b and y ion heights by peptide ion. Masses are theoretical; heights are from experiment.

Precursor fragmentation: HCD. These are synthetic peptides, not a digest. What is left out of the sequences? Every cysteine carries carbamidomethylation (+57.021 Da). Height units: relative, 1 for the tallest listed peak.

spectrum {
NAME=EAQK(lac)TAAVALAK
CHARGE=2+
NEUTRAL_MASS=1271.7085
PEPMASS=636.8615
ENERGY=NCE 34
#peak_mz  norm. int.  Ion
147.113  0.51  y1
201.087  0.28  b2
218.150  0.32  y2
329.146  0.09  b3
331.234  0.23  y3
402.271  0.37  y4
436.230  0.06  b8^2
501.340  0.16  y5
529.262  0.05  b4
572.377  0.28  y6
643.414  0.48  y7
744.461  1.00  y8
944.578  0.28  y9
1072.636  0.07  y10
}

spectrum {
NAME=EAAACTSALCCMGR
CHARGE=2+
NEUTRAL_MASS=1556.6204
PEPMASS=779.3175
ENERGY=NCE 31
#peak_mz  norm. int.  Ion
175.119  1.00  y1
201.087  0.38  b2
232.140  0.14  y2
272.124  0.35  b3
363.181  0.26  y3
523.212  0.20  y4
608.240  0.12  y10^2
683.242  0.19  y5
796.326  0.12  y6
867.363  0.23  y7
954.395  0.63  y8
1055.443  0.34  y9
1215.474  0.40  y10
1286.511  0.17  y11
1357.548  0.15  y12
}

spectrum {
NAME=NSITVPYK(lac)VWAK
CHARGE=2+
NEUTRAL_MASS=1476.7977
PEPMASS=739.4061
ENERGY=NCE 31
#peak_mz  norm. int.  Ion
147.113  0.21  y1
202.082  0.52  b2
218.150  0.04  y2
315.166  0.41  b3
404.229  0.18  y3
416.214  0.11  b4
433.742  0.01  y6^2
482.269  0.14  y7^2
488.261  0.01  b8^2
503.298  0.12  y4
515.282  0.03  b5
531.803  0.02  y8^2
582.327  0.01  y9^2
612.335  0.01  b6
703.414  0.09  y5
866.477  0.07  y6
963.530  1.00  y7
1062.598  0.15  y8
1163.646  0.29  y9
1276.730  0.03  y10
1331.699  0.01  b11
}

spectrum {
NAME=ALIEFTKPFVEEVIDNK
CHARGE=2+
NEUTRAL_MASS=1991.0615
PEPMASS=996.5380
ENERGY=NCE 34
#peak_mz  norm. int.  Ion
147.113  0.43  y1
185.128  0.77  b2
261.156  0.88  y2
298.213  0.49  b3
376.183  0.41  y3
427.255  0.45  b4
473.248  0.49  y8^2
489.267  0.20  y4
588.335  0.27  y5
717.378  0.22  y6
1189.610  1.00  y10
1317.705  0.31  y11
1418.753  0.22  y12
}

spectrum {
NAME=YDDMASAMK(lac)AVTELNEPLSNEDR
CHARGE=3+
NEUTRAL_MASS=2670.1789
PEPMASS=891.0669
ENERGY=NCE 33
#peak_mz  norm. int.  Ion
175.119  0.22  y1
279.098  0.08  b2
290.146  0.07  y2
394.124  0.26  b3
415.704  0.10  y7^2
419.188  0.03  y3
525.165  0.02  b4
533.231  0.06  y4
543.218  0.05  b9^2
596.202  0.04  b5
620.263  0.22  y5
683.234  0.04  b6
733.348  0.11  y6
754.271  0.06  b7
830.400  1.00  y7
885.312  0.04  b8
959.443  0.19  y8
1073.486  0.43  y9
1085.428  0.06  b9
1156.465  0.05  b10
1186.570  0.15  y10
1315.612  0.10  y11
1416.660  0.15  y12
1515.729  0.03  y13
1586.766  0.05  y14
}

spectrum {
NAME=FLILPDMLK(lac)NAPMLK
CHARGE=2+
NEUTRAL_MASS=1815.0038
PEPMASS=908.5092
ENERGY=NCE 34
#peak_mz  norm. int.  Ion
147.113  0.04  y1
260.197  0.06  y2
261.160  1.00  b2
374.244  0.30  b3
391.237  0.01  y3
487.328  0.01  b4
488.290  0.25  y4
559.327  0.08  y5
665.349  0.05  y11^2
673.370  0.12  y6
721.891  0.01  y12^2
830.448  0.01  b7
873.486  0.11  y7
986.570  0.07  y8
1117.611  0.08  y9
1232.638  0.05  y10
1329.691  0.40  y11
1442.775  0.05  y12
1555.859  0.03  y13
}

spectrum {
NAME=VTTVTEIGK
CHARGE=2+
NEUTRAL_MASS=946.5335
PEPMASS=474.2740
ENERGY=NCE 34
#peak_mz  norm. int.  Ion
147.113  0.16  y1
201.123  0.73  b2
204.134  0.48  y2
302.171  0.10  b3
317.218  0.59  y3
401.239  0.03  b4
446.261  0.20  y4
547.309  0.82  y5
646.377  0.48  y6
747.425  1.00  y7
848.472  0.52  y8
}

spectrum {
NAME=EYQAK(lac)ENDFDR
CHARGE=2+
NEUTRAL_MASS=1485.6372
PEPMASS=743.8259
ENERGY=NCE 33
#peak_mz  norm. int.  Ion
175.119  0.37  y1
290.146  0.08  y2
293.113  0.06  b2
398.167  0.01  y6^2
421.172  0.11  b3
437.214  0.30  y3
492.209  0.03  b4
498.225  0.05  y7^2
533.744  0.01  y8^2
552.241  0.12  y4
666.284  0.43  y5
679.305  0.01  y10^2
692.325  0.01  b5
795.327  0.84  y6
995.443  0.73  y7
1050.438  0.02  b8
1066.480  1.00  y8
1194.539  0.23  y9
1357.602  0.01  y10
}

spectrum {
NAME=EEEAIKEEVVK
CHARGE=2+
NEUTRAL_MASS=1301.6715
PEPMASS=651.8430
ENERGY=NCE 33
#peak_mz  norm. int.  Ion
147.113  0.93  y1
246.181  0.46  y2
259.092  0.45  b2
345.250  0.12  y3
366.219  0.04  y6^2
388.135  0.25  b3
422.761  0.04  y7^2
458.279  0.14  y8^2
459.172  0.27  b4
474.292  0.16  y4
522.800  0.32  y9^2
572.256  0.12  b5
587.322  0.22  y10^2
603.335  0.36  y5
700.351  0.09  b6
731.430  1.00  y6
829.394  0.09  b7
844.514  0.52  y7
915.551  0.48  y8
958.436  0.25  b8
1044.594  0.44  y9
1057.505  0.28  b9
1156.573  0.12  b10
1173.636  0.03  y10
}

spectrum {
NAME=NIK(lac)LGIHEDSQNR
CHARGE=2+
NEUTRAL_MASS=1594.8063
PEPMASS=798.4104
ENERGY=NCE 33
#peak_mz  norm. int.  Ion
175.119  0.07  y1
228.134  0.13  b2
289.162  0.03  y2
417.220  0.03  y3
428.250  0.62  b3
443.194  0.11  y7^2
499.736  0.02  y8^2
504.252  0.39  y4
528.247  0.09  y9^2
541.334  0.04  b4
584.789  0.11  y10^2
598.356  0.09  b5
619.279  0.17  y5
684.847  0.29  y11^2
711.440  0.02  b6
741.389  0.05  y12^2
748.322  0.25  y6
848.499  0.03  b7
885.381  0.65  y7
977.541  0.02  b8
998.465  0.16  y8
1055.486  1.00  y9
1092.568  0.04  b9
1168.571  0.66  y10
1368.687  0.32  y11
1421.702  0.01  b12
}